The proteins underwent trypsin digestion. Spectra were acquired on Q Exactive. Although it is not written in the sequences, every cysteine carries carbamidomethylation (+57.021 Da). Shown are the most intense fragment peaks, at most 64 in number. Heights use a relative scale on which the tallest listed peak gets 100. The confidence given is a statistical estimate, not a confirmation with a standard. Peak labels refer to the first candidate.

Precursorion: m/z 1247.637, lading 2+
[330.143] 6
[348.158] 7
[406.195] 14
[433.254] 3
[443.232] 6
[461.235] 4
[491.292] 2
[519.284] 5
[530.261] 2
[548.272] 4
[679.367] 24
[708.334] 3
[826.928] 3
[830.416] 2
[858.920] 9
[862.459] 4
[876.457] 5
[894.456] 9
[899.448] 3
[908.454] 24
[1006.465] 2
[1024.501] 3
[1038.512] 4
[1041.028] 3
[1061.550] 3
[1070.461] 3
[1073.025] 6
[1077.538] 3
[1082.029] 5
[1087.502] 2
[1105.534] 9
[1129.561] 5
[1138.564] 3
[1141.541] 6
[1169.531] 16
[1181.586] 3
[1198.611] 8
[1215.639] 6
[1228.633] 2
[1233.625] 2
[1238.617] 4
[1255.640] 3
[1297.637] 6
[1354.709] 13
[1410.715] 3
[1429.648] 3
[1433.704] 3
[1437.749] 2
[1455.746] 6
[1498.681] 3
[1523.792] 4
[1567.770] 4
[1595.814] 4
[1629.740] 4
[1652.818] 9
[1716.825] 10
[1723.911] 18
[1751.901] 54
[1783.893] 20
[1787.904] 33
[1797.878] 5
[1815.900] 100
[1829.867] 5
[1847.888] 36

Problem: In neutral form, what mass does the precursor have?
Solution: 2493.259 Da, from (m/z − 1.00728) × 2.

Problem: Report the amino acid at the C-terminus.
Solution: It is leucine or isoleucine (L/I).

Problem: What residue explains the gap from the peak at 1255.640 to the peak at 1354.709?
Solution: Taking the difference yields 99.069, in agreement with valine (V), residue mass 99.068.

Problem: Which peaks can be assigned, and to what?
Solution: 330.143 -> int(PYS-H2O); 348.158 -> int(PYS); 406.195 -> b3; 491.292 -> a4; 519.284 -> b4; 548.272 -> int(PYSIS); 679.367 -> y6; 830.416 -> b15^2+; 858.920 -> b16^2+; 899.448 -> b17-H2O^2+; 908.454 -> b17^2+; 1038.512 -> b19^2+; 1061.550 -> b9; 1073.025 -> b20-H2O^2+; 1082.029 -> b20^2+; 1129.561 -> b21-H2O^2+; 1138.564 -> b21^2+; 1181.586 -> b10-NH3; 1198.611 -> b10; 1215.639 -> prec-CH4SO^2+; 1238.617 -> prec-H2O^2+; 1255.640 -> b11; 1354.709 -> b12; 1433.704 -> y14; 1437.749 -> b13-H2O; 1455.746 -> b13; 1595.814 -> b15-CH4SO; 1716.825 -> b16; 1751.901 -> b17-CH4SO; 1783.893 -> y18-CH4SO; 1787.904 -> a17; 1797.878 -> b17-H2O; 1815.900 -> b17; 1829.867 -> y18-H2O; 1847.888 -> y18

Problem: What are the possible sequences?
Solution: YELLKPTSEHGVTGM[Oxidation]GVPYSISI
Assignment confidence: confident, 99%

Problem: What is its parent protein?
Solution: Lipoxygenase 2, chloroplastic (LOX2, P38418), residues 874 to 896; number of other genes with the same peptide: 4.

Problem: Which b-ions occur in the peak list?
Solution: b3, b4, b9, b10, b11, b12, b13, b15, b16, b17, b19, b20 and b21.

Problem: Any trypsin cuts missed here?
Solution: No site was missed.